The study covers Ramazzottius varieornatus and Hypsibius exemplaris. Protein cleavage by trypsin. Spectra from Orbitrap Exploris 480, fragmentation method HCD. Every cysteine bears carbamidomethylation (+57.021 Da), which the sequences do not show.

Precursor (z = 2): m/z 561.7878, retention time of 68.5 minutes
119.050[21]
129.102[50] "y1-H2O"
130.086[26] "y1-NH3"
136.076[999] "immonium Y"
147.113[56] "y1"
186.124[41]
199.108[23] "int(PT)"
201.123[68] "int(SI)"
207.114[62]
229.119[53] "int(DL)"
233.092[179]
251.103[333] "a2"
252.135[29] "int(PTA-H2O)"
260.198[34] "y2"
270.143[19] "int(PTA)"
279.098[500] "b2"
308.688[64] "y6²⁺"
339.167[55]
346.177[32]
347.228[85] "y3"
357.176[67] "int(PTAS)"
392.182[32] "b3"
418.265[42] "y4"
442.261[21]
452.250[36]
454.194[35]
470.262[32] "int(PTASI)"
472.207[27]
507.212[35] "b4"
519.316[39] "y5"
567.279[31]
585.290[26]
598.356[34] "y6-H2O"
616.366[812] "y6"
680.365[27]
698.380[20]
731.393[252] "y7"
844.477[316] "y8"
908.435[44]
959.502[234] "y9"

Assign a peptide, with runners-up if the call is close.
YDLDPTASIK - 99%

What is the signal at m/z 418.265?
Ion y4 is the peak at m/z 418.265: the last 4 residues (ASIK), charge 1+.